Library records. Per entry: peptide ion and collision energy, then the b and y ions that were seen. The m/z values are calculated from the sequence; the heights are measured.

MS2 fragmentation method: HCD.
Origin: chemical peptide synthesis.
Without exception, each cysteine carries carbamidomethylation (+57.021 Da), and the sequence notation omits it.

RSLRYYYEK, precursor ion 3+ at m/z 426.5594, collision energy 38
147.113 32 y1
244.140 10 b2
257.166 100 b4^2
276.155 6 y2
338.698 54 b5^2
357.224 17 b3
420.230 65 b6^2
439.219 6 y3
501.761 17 b7^2
513.326 3 b4
566.283 12 b8^2
602.282 1 y4
676.389 3 b5
839.452 6 b6

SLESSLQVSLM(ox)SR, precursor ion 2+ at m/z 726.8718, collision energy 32
175.119 9 y1
201.123 100 b2
262.151 20 y2
330.166 34 b3
409.186 31 y3
417.198 18 b4
522.270 36 y4
609.302 93 y5
708.371 73 y6
836.429 74 y7
949.514 38 y8
1036.546 31 y9
1123.578 53 y10
1252.620 40 y11

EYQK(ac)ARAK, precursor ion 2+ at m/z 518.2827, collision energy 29
147.113 51 y1
218.150 19 y2
293.113 10 b2
372.230 60 y6^2
374.251 32 y3
421.172 5 b3
445.288 85 y4
453.761 53 y7^2
615.394 100 y5
743.452 99 y6
818.416 10 b6
889.453 19 b7

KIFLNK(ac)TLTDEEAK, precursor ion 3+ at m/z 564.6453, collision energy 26
147.113 4 y1
218.150 9 y2
242.186 4 b2
346.659 6 y6^2
347.193 3 y3
389.255 4 b3
393.747 32 b6^2
403.201 5 y7^2
444.271 17 b7^2
476.235 9 y4
500.813 1 b8^2
502.339 11 b4
538.777 5 y9^2
551.337 5 b9^2
591.262 25 y5
595.799 5 y10^2
616.382 5 b5
652.341 2 y11^2
692.310 100 y6
725.875 3 y12^2
773.412 4 b13^2
786.487 12 b6
805.394 58 y7
887.535 20 b7
906.441 33 y8
1000.619 4 b8
1076.547 2 y9

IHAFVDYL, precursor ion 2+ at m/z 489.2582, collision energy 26
132.102 69 y1
251.150 19 b2
295.165 26 y2
322.187 19 b3
342.179 3 b6^2
469.256 18 b4
568.324 18 b5
683.351 100 b6
846.414 64 b7

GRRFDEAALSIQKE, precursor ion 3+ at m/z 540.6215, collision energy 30
148.060 18 y1
276.155 29 y2
316.667 19 b5^2
381.188 5 b6^2
404.214 3 y3
416.707 1 b7^2
452.225 6 b8^2
494.769 3 y9^2
508.767 12 b9^2
517.298 1 y4
552.283 64 y10^2
604.330 2 y5
608.825 41 b11^2
632.326 4 b5
672.855 100 b12^2
717.414 1 y6
736.902 8 b13^2
761.369 1 b6
988.531 2 y9
1216.643 1 b11

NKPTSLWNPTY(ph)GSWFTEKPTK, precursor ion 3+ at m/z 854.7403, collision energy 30
147.113 8 y1
243.145 37 b2
248.160 11 y2
345.213 54 y3
471.246 8 b8^2
473.308 32 y4
518.777 6 y8^2
562.293 11 y9^2
590.803 10 y10^2
602.351 10 y5
641.362 24 b6
703.398 34 y6
712.318 6 y11^2
762.842 7 y12^2
811.369 100 y13^2
827.441 28 b7
850.467 36 y7
868.390 25 y14^2
941.484 36 b8
961.430 10 y15^2
1036.546 21 y8
1123.578 8 y9
1160.538 89 y19^2
1180.600 36 y10
1423.629 17 y11
1621.730 22 y13